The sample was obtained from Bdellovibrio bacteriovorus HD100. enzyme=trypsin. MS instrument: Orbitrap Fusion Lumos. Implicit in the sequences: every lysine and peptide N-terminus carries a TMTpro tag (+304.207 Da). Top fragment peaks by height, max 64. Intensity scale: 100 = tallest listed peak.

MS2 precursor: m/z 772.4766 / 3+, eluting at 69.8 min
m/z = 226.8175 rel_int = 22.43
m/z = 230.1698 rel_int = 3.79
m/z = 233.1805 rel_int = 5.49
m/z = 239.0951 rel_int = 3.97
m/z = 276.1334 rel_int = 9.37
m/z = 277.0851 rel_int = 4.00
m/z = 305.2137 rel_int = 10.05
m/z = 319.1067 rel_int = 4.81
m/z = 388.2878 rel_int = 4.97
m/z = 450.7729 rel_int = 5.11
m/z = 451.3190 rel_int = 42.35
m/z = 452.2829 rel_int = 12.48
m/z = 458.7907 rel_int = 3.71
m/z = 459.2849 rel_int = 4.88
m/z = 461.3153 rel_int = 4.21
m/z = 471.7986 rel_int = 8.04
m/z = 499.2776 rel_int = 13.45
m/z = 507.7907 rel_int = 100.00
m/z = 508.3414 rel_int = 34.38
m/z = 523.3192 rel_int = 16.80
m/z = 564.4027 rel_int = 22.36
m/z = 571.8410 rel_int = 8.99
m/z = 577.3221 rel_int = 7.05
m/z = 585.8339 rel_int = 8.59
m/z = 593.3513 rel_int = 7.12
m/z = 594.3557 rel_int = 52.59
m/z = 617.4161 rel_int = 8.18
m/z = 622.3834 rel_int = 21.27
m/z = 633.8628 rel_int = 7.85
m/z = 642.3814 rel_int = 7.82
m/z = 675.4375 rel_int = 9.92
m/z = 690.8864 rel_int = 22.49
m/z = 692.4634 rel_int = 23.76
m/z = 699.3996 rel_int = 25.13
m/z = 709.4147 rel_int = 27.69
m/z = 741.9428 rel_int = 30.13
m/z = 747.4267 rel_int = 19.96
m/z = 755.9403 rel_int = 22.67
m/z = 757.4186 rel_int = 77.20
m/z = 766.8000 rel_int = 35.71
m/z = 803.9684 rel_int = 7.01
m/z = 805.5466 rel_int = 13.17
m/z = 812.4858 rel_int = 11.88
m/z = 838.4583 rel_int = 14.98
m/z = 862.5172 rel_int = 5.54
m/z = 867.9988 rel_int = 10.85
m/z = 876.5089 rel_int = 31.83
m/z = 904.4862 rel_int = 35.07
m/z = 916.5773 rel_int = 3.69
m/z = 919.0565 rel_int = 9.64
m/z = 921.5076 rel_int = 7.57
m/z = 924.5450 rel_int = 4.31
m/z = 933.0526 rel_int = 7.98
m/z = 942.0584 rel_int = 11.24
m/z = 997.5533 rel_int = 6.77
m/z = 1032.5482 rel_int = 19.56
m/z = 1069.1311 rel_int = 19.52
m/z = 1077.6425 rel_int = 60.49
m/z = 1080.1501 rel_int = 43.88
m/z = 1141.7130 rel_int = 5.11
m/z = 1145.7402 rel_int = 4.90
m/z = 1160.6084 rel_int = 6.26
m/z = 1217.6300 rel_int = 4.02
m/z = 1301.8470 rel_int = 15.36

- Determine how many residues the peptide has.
  It has 15 residues.

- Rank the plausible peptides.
  RRPANDGVINLIQIK - 99%

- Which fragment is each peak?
  507.7907 [b6++], 451.3190 [y1], 766.8000 [precursor-NH3+++], 876.5089 [b13++], 699.3996 [b10++], 692.4634 [y3], 755.9403 [b11++], 690.8864 [b10-NH3++], 564.4027 [y2], 747.4267 [b11-NH3++], 1301.8470 [y9], 499.2776 [b6-NH3++], 805.5466 [y4], 812.4858 [b12++], 867.9988 [b13-NH3++], 305.2137 [cleaved tag], 675.4375 [y3-NH3], 919.0565 [y14-H2O++], 585.8339 [b8++], 617.4161 [b2], 933.0526 [b14++], 633.8628 [b9-NH3++], 642.3814 [b9++], 577.3221 [b8-NH3++], 803.9684 [b12-NH3++], 997.5533 [b6-NH3], 924.5450 [b14-NH3++], 461.3153 [b1]
Likely also present: FAAYFQQGNM(ox)ESNGK [z=3] - 508.3414 [y2], 523.3192 [b2], 594.3557 [b3], 622.3834 [y3], 709.4147 [y4], 757.4186 [b4], 838.4583 [y5], 904.4862 [b5], 1032.5482 [b6], 1160.6084 [b7], 1217.6300 [b8]